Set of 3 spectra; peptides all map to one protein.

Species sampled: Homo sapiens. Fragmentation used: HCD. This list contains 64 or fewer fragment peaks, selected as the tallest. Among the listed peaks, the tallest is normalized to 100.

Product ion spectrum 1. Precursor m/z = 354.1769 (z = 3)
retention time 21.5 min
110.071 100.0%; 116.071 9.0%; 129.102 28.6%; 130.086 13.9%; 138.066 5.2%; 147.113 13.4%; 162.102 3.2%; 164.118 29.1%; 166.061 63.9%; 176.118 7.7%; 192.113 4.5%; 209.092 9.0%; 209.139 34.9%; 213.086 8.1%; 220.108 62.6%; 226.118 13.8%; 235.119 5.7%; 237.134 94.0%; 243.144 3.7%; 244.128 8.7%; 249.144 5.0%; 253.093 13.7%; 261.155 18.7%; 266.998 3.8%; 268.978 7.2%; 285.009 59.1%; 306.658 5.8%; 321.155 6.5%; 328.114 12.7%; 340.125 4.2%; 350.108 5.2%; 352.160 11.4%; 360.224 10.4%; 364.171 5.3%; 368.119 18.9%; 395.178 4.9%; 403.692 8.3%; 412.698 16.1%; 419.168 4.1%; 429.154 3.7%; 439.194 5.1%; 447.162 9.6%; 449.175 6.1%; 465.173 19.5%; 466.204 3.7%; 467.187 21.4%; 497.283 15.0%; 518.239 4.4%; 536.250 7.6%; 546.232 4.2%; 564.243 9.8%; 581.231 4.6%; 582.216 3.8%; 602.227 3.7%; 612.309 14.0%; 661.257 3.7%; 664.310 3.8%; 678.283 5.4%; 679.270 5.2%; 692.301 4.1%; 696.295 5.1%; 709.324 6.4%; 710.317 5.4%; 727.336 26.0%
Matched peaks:
mz,ion
110.071,imm. H
237.134,b_2
209.139,a_2
129.102,y_1-H2O
727.336,y_6
467.187,int. N(+0.98)DHV
465.173,int. HPN(+0.98)D
368.119,int. N(+0.98)DH
261.155,y_2
412.698,y_7²⁺
497.283,y_4
612.309,y_5
130.086,y_1-NH3
253.093,int. DH
147.113,y_1
328.114,int. PN(+0.98)D
352.160,int. DHV
360.224,y_3
564.243,b_5
244.128,y_2-NH3
403.692,y_7-H2O²⁺
213.086,int. PN(+0.98)
321.155,y_8³⁺
709.324,y_6-H2O
306.658,y_5²⁺
235.119,int. HP
678.283,int. PN(+0.98)DHVN
364.171,y_6²⁺
249.144,y_4²⁺
546.232,b_5-H2O
466.204,int. DHVN
243.144,y_2-H2O
Possible identities:
1. VHPN(+0.98)DHVNK	0.99

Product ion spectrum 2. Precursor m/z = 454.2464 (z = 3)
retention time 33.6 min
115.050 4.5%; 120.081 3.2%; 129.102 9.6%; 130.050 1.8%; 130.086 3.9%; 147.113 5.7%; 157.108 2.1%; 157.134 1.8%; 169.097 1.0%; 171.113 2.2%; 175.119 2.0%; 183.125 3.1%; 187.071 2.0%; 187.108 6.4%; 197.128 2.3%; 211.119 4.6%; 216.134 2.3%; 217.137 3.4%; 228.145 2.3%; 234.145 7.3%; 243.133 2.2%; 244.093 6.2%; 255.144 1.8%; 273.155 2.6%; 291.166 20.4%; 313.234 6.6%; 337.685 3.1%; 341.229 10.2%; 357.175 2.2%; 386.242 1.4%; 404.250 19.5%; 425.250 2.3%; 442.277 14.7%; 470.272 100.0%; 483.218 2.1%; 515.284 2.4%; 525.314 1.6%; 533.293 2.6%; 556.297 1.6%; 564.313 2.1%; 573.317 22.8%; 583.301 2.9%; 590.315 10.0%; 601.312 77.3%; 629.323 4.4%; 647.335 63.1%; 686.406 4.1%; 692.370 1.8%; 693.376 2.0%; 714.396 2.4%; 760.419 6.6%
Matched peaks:
mz,ion
470.272,b_4
601.312,b_5
647.335,y_7
573.317,a_5
291.166,y_3
404.250,y_4
442.277,a_4
341.229,b_3
590.315,y_6
129.102,y_1-H2O
234.145,y_2
313.234,a_3
760.419,y_8
244.093,int. GGE
147.113,y_1
211.119,b_2-NH3
115.050,int. GG
629.323,y_7-H2O
686.406,a_6
130.086,y_1-NH3
583.301,b_5-H2O
533.293,y_5
273.155,y_3-H2O
515.284,y_5-H2O
714.396,b_6
216.134,y_2-H2O
228.145,b_2
243.133,int. IE
171.113,int. LG
357.175,int. LGGE
187.071,int. GE
386.242,y_4-H2O
Possible identities:
1. RAIEMLGGELGSK	0.99

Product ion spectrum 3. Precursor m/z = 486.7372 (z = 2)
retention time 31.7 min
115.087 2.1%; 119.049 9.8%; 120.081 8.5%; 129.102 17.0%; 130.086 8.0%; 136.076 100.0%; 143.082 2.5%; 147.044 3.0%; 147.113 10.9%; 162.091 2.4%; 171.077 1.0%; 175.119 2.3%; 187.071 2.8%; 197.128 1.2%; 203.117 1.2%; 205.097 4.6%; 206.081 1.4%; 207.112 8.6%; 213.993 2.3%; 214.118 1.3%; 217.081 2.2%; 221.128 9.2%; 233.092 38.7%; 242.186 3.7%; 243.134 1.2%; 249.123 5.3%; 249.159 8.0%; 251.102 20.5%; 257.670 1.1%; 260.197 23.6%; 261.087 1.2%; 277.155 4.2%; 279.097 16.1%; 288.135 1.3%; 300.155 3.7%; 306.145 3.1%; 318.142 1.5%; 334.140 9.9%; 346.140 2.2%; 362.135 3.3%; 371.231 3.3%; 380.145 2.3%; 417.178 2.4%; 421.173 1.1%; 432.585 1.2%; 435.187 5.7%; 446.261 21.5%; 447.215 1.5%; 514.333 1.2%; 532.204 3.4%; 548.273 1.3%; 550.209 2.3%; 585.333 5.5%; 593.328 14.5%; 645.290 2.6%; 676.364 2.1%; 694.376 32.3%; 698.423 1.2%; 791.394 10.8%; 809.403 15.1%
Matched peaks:
mz,ion
136.076,imm. Y
694.376,y_6
260.197,y_2
446.261,y_4
251.102,a_2
129.102,y_1-H2O
279.097,b_2
809.403,y_7
593.328,y_5
147.113,y_1
791.394,y_7-H2O
334.140,int. FGE
221.128,int. TF-CO
120.081,imm. F
130.086,y_1-NH3
435.187,int. TFGE
249.123,int. TF
205.097,int. FG
300.155,int. GEL
242.186,y_2-H2O
362.135,b_3-H2O
371.231,y_3-H2O
306.145,int. TFG
187.071,int. GE
380.145,b_3
217.081,int. DT
676.364,y_6-H2O
288.135,int. TFG-H2O
261.087,b_2-H2O
243.134,int. EL
421.173,int. DTFG
Possible identities:
1. YDTFGELK	0.99

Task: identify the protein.
Fumarate hydratase, mitochondrial (FH, P07954).

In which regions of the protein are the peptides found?
YDTFGELK (54-61), RAIEMLGGELGSK (160-172), VHPNDHVNK (175-183).

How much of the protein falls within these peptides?
Covered: 30 of 510 residues = 6%.